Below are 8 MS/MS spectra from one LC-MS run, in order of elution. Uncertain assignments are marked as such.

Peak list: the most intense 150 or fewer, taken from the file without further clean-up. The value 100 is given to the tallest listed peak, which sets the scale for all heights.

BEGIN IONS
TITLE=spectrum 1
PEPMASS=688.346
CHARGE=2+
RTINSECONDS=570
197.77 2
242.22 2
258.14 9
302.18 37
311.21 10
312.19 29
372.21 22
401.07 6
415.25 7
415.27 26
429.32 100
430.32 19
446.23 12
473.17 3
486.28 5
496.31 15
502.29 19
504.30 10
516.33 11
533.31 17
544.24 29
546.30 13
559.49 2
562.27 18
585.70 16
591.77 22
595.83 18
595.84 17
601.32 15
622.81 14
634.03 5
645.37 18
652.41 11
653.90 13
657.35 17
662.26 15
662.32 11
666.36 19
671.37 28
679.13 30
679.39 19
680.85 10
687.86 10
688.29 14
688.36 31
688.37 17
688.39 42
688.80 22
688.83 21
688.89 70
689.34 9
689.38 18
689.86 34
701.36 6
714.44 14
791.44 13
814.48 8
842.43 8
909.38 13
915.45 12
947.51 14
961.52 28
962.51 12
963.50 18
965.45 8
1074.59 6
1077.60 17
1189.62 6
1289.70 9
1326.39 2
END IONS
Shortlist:
  SVDISC[Carbamidomethyl]EGVPK[Carbamidomethyl]K	65%
  SVDISC[Carbamidomethyl]EGVPKK[Carbamidomethyl]	5%
Too few site-determining ions to place the modification firmly.
Neutral mass: 1374.677 Da
Fragment matches (first sequence):
b3 302.18
b4 415.27
y3 429.32
y3 isotope 430.32
b5 502.29
b6 662.26
parent-18(2+) 679.13
y6 714.44
b7 791.44
b9 947.51
y8 961.52
y8 isotope 962.51
y9 1074.59
y10 1189.62

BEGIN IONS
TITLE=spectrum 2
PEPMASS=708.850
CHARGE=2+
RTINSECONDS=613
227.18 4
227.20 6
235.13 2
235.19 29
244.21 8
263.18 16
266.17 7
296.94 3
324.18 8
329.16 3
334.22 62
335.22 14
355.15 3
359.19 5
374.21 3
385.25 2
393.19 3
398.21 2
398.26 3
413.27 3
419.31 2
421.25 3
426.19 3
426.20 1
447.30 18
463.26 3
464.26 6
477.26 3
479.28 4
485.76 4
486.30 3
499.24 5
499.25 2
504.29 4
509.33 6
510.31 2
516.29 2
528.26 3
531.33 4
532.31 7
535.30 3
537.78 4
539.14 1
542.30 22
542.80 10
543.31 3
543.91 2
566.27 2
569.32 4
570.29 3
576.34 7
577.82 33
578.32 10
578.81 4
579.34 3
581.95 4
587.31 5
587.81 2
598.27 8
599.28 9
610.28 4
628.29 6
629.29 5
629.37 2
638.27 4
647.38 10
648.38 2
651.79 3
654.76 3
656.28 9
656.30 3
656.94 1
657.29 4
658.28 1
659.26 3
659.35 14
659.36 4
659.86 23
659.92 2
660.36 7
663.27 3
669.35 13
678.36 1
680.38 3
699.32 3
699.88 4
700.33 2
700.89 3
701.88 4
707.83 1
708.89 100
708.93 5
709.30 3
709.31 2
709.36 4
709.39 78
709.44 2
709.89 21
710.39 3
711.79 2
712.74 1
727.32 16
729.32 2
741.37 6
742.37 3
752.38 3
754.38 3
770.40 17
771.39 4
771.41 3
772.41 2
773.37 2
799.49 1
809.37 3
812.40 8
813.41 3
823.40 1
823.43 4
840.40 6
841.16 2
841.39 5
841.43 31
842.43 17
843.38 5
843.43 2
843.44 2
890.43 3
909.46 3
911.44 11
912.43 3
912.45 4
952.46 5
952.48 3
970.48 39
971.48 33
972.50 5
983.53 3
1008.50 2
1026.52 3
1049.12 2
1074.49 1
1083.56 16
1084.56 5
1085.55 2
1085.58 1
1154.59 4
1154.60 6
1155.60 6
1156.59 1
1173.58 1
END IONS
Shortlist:
  VYAIEATC[Carbamidomethyl]H[Carbamidomethyl]APK	75%
Neutral mass: 1415.685 Da
Fragment matches:
y2-17 227.20
a2 235.19
y2 244.21
b2 263.18
b3 334.22
a4 419.31
b4 447.30
y4 509.33
y4 isotope 510.31
y9(2+) 542.30
b5 576.34
y10(2+) 577.82
b6 647.38
b6 isotope 648.38
y11(2+) 659.35
y5 669.35
y6-18 752.38
y6 770.40
y6 isotope 771.39
y7-18 823.43
y7 841.43
y7 isotope 842.43
b8-18 890.43
y8-18 952.46
y8 970.48
y9 1083.56
y10 1154.60
b10-18 1155.60
b10-18 isotope 1156.59
b10 1173.58

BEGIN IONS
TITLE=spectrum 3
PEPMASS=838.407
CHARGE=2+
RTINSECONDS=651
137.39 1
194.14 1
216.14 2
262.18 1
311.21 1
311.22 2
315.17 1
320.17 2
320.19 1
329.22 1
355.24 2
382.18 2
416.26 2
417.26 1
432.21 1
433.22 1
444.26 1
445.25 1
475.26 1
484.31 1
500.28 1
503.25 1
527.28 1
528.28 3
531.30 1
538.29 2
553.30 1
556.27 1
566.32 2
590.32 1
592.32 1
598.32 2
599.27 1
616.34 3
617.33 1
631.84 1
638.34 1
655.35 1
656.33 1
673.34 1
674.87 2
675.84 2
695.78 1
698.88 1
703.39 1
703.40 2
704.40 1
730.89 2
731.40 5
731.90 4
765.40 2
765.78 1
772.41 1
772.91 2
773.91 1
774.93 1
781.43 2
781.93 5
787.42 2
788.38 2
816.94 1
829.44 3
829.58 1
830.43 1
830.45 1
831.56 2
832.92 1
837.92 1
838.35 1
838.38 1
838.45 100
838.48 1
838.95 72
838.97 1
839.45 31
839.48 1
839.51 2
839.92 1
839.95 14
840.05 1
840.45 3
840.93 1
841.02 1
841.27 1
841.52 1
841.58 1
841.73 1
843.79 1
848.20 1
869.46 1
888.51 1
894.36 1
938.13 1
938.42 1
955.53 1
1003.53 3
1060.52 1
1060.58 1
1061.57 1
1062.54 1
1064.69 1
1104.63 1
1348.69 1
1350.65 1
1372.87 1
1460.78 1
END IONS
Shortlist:
  NTISEAGDK[Carbamidomethyl]LEQADK	75%
Neutral mass: 1674.799 Da
Fragment matches:
b2 216.14
y2 262.18
b3-18 311.22
y3-18 315.17
b3 329.22
b4 416.26
b4 isotope 417.26
y4-17 444.26
b5-18 527.28
b5-17 528.28
y10(2+) 566.32
y5 590.32
b6-18 598.32
b6 616.34
b6 isotope 617.33
b7-18 655.35
b7-17 656.33
b7 673.34
y6 703.40
y6 isotope 704.40
y13(2+) 730.89
b14(2+) 765.40
y14(2+) 781.43
parent-18(2+) 829.44
y7 888.51
b9-18 955.53
y8 1003.53
y9 1060.52
y13 1460.78

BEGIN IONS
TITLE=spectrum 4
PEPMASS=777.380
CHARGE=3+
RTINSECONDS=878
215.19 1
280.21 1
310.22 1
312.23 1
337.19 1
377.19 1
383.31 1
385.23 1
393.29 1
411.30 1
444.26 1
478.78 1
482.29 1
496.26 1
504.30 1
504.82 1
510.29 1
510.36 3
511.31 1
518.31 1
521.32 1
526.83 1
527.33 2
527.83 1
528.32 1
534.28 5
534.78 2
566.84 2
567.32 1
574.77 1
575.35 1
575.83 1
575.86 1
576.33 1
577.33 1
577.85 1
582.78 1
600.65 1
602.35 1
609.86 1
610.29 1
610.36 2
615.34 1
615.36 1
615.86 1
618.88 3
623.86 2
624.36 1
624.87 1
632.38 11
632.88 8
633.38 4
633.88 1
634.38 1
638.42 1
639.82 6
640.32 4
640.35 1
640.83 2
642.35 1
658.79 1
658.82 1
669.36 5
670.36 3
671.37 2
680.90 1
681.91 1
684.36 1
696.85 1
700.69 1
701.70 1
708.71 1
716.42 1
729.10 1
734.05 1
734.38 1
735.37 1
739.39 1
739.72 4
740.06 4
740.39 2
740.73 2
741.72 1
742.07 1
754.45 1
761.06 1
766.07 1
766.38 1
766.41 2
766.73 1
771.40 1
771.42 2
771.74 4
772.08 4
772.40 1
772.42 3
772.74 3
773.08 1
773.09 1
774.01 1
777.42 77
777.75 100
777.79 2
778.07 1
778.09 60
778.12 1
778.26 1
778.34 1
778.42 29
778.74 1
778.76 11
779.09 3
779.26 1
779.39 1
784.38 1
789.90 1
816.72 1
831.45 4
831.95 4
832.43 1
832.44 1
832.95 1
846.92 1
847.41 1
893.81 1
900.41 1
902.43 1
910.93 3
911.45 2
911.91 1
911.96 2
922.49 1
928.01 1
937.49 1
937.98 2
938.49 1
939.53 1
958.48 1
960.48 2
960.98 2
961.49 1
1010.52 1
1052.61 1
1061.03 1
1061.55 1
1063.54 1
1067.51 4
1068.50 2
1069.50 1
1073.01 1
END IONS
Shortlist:
  IPTVVQDK[Carbamidomethyl]NPNPADDPDFYK	70%
Neutral mass: 2329.118 Da
Fragment matches:
y2 310.22
b3 312.23
b4 411.30
b5 510.36
b5 isotope 511.31
y9(2+) 534.28
b10(2+) 575.35
b11(2+) 632.38
b6 638.42
y11(2+) 639.82
y5 669.36
b13(2+) 716.42
y19(3+) 740.06
y6-18 766.41
parent-18(3+) 771.74
y6 784.38
b15(2+) 831.45
y15(2+) 910.93
b17(2+) 937.49
y16(2+) 960.48
b9 1052.61
y9 1067.51
y9 isotope 1068.50

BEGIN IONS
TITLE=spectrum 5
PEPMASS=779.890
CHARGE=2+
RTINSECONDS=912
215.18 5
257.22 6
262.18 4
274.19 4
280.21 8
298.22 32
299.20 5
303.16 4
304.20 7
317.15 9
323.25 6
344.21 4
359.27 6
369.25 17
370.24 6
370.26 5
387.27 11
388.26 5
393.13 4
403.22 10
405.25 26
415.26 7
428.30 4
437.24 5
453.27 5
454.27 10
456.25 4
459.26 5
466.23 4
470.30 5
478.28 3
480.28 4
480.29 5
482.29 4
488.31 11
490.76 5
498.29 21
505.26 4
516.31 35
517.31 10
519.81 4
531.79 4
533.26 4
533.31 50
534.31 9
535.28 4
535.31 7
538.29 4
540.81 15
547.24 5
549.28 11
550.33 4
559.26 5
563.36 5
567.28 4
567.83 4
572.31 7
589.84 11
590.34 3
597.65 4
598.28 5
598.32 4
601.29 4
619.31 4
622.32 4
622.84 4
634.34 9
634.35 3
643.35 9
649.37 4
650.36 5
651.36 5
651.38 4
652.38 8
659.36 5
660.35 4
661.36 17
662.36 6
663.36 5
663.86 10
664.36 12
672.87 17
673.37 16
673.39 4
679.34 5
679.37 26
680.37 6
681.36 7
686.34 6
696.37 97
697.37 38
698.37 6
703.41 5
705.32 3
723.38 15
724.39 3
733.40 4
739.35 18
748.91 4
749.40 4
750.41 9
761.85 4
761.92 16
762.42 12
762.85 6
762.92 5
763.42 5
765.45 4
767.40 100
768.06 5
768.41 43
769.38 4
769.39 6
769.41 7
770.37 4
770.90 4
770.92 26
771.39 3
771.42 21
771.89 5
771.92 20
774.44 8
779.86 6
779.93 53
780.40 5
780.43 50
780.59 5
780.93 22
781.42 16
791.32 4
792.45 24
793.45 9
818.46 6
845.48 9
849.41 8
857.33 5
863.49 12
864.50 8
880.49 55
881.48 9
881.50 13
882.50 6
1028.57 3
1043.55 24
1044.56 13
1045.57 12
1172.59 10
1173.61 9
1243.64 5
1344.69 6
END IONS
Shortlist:
  LTTAEYLAYQTER	99%
Molecular formula: C69H107N17O24; Protein's organism: Saccharomyces cerevisiae; Neutral mass: 1557.765 Da; Peptide ends: one end was not made by the enzyme
Fragment matches:
b2 215.18
b3-18 298.22
y2 304.20
a4 359.27
b4-18 369.25
b4-18 isotope 370.24
b4 387.27
y3 405.25
a5 488.31
b5-18 498.29
b5 516.31
b5 isotope 517.31
y4 533.31
y4 isotope 534.31
b6-18 661.36
b6-18 isotope 662.36
y11(2+) 672.87
b6 679.37
b6 isotope 680.37
y5 696.37
y5 isotope 697.37
y12(2+) 723.38
y6-18 749.40
y6-17 750.41
y6 767.40
parent-18(2+) 770.92
b7-18 774.44
b7 792.45
b7 isotope 793.45
b8-18 845.48
b8 863.49
b8 isotope 864.50
y7 880.49
y7 isotope 881.48
y8 1043.55
y8 isotope 1044.56
y9 1172.59
y9 isotope 1173.61
y10 1243.64
y11 1344.69

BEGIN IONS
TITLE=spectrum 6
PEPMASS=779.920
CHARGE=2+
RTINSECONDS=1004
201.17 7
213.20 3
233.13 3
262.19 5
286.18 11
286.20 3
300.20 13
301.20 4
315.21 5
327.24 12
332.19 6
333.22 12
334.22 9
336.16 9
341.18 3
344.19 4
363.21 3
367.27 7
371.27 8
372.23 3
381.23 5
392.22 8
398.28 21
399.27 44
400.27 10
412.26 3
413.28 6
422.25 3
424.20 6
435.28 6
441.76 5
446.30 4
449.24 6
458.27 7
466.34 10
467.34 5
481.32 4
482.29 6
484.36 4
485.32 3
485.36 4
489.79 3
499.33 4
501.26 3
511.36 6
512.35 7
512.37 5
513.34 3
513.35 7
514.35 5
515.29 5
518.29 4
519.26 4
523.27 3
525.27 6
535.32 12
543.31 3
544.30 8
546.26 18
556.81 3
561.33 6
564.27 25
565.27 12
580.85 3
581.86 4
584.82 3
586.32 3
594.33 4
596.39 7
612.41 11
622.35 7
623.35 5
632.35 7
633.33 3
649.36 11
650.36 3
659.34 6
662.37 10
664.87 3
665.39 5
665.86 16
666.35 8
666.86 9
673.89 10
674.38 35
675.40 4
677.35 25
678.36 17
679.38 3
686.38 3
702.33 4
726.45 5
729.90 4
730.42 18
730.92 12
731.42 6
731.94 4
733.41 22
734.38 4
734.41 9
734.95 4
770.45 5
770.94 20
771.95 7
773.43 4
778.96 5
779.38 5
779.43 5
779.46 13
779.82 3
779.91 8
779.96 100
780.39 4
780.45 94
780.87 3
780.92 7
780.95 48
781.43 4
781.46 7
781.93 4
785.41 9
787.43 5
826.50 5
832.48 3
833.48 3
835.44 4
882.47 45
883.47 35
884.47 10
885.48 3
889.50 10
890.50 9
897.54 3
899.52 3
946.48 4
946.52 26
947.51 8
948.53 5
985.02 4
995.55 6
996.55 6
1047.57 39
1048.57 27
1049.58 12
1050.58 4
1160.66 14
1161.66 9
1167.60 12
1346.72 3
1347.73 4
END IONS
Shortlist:
  VIN[Deamidated]AITGGVATDIADK	25%
  VINAITGGVATDIADK with an M+1 precursor	5%
Deamidation and a 13C precursor both add about 1 Da.
Neutral mass: 1557.825 Da
Fragment matches (first sequence):
b2 213.20
y2 262.19
a3 300.20
y3-18 315.21
y3 333.22
a4 371.27
b4-18 381.23
b4 399.27
b4 isotope 400.27
y4 446.30
a5 484.36
b5 512.35
y5-18 543.31
y5-17 544.30
y5 561.33
y12(2+) 580.85
b6-17 596.39
y6 662.37
y14-18(2+) 664.87
y14(2+) 673.89
y15(2+) 730.42
y7 733.41
y7 isotope 734.38
parent-18(2+) 770.94
b9 826.50
y8 832.48
y9 889.50
b10 897.54
y10 946.52
y10 isotope 947.51
y11 1047.57
y11 isotope 1048.57
y12 1160.66
y12 isotope 1161.66
y14 1346.72

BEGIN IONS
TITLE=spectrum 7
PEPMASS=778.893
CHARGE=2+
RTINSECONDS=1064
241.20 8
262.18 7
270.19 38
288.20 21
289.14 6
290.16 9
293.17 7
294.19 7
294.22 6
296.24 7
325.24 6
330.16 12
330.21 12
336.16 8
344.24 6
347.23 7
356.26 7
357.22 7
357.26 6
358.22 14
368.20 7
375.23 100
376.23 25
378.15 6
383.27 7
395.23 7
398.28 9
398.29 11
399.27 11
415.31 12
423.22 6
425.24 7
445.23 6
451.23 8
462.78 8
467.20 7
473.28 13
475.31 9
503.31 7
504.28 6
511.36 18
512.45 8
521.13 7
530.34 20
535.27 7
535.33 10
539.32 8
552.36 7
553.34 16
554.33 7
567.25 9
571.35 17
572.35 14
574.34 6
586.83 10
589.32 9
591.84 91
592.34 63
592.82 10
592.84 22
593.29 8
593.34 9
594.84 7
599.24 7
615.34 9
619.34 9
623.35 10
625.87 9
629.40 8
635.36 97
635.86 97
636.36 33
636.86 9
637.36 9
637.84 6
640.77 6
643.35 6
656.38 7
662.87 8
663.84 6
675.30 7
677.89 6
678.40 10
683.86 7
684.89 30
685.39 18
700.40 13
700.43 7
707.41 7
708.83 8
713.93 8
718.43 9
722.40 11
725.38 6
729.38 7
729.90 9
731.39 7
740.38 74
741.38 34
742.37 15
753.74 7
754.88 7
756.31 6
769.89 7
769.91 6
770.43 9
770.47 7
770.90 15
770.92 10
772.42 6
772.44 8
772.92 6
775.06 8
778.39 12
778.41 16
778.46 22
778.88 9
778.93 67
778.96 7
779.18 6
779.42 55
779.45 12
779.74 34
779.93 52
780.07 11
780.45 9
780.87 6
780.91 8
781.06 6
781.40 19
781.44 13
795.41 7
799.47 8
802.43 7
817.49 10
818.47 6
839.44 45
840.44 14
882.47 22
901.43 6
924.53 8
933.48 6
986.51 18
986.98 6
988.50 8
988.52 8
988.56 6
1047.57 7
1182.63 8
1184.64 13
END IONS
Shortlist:
  STVSPVFVC[Carbamidomethyl]QSFAK	90%
Molecular formula: C70H109N17O21S; Protein's organism: Saccharomyces cerevisiae; Neutral mass: 1555.771 Da; Peptide ends: one end was not made by the enzyme
Fragment matches:
b3-18 270.19
b3 288.20
b4-18 357.22
b4 375.23
b4 isotope 376.23
b6-18 553.34
b6 571.35
y10(2+) 591.84
y11(2+) 635.36
y12(2+) 684.89
b7-18 700.40
b7 718.43
y6-18 722.40
y6 740.38
y6 isotope 741.38
b8-18 799.47
b8 817.49
b8 isotope 818.47
y7 839.44
y7 isotope 840.44
y8 986.51
y10 1182.63

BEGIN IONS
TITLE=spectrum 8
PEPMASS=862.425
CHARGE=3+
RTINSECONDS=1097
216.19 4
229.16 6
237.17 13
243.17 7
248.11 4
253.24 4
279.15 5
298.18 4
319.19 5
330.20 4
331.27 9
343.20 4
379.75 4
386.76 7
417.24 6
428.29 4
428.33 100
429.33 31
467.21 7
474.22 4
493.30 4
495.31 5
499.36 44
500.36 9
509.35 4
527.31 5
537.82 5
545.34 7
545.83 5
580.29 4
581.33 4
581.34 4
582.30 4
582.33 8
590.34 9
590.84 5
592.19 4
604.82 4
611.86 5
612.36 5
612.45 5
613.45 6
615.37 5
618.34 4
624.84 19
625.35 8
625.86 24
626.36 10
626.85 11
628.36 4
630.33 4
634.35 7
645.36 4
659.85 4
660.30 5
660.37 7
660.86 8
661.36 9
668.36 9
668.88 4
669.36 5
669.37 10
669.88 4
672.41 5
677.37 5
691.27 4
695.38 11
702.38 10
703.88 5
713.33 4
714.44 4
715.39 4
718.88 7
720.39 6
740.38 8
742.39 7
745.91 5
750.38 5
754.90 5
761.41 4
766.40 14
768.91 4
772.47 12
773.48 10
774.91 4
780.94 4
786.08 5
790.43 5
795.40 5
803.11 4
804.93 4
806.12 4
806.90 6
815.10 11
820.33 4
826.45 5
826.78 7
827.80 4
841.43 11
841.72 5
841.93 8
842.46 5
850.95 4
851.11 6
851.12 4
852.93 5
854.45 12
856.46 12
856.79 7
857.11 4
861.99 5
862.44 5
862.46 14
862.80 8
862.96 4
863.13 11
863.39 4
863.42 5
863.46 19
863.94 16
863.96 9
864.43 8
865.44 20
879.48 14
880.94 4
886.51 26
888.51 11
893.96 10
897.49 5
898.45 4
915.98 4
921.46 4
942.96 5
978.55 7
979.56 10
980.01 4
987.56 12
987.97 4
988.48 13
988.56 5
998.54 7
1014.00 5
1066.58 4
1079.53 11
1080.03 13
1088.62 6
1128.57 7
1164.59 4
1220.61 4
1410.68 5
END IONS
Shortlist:
  YTSDLK[Carboxymethyl]IVSNASC[Carbamidomethyl]TTNC[Carbamidomethyl]LAPLAK	70%
Neutral mass: 2584.253 Da
Fragment matches:
a2 237.17
y3 331.27
y4 428.33
y4 isotope 429.33
b4 467.21
y5 499.36
y5 isotope 500.36
b5 580.29
b10(2+) 590.34
y6 612.45
y11(2+) 624.84
b11(2+) 625.86
y12(2+) 668.36
b12(2+) or y18(3+) 669.37
y13(2+) 703.88
b13-18(2+) 740.38
b6 766.40
y7 772.47
b15-18(2+) 841.43
parent-18(3+) 856.46
b7 879.48
y8 886.51
b8 978.55
y9 987.56
b19(2+) 1079.53
y10 1088.62

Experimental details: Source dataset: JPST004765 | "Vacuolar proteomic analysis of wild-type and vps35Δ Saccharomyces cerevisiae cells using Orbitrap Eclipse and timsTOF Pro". The sample was prepared from Saccharomyces cerevisiae. The peptides result from digestion with trypsin. Low-resolution MS/MS; allow 0.5 m/z on fragment masses.